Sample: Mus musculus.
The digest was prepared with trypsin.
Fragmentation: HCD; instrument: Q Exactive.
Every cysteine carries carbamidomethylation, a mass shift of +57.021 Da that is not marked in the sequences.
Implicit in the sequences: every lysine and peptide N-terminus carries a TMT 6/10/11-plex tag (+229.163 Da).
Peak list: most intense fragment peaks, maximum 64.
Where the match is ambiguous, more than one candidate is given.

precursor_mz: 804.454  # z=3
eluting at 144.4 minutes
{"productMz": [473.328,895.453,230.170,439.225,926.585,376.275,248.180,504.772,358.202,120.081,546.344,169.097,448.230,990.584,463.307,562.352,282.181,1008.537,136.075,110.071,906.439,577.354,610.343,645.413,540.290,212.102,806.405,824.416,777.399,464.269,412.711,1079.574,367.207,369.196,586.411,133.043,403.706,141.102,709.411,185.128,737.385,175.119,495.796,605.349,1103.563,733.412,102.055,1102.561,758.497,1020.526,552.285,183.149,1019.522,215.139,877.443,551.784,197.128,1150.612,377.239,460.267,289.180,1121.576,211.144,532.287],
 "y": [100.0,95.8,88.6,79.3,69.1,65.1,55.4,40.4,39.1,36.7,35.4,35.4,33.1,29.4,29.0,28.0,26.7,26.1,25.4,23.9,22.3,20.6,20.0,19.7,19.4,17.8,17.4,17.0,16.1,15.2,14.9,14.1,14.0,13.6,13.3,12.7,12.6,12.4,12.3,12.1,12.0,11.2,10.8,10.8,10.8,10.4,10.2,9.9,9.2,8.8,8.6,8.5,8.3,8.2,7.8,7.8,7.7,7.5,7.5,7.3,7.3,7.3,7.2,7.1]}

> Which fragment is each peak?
[(376.275, "y1"), (463.307, "y2"), (610.343, "y3"), (709.411, "y4"), (990.584, "y7"), (495.796, "y7++"), (464.269, "b2"), (577.354, "b3"), (737.385, "b4"), (824.416, "b5"), (895.453, "b6"), (1008.537, "b7"), (1079.574, "b8"), (1150.612, "b9"), (546.344, "y3-CH4SO"), (645.413, "y4-CH4SO"), (758.497, "y5-CH4SO"), (926.585, "y7-CH4SO"), (806.405, "b5-H2O"), (877.443, "b6-H2O"), (282.181, "internal-ALP"), (133.043, "imm. C(cam)"), (136.075, "imm. Y"), (230.170, "tag ion")]

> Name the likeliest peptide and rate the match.
#1 YAICSALAASALPALVM[+15.9949]SK (confidence 0.99)

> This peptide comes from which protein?
Large ribosomal subunit protein uL4 (Rpl4, Q9D8E6), residues 122 to 140.

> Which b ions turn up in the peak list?
b2, b3, b4, b5, b6, b7, b8 and b9.

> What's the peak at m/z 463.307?
That's y2 at m/z 463.307, in other words the last 2 residues (SK), charge 1+.

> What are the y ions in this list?
y1, y2, y3, y4 and y7.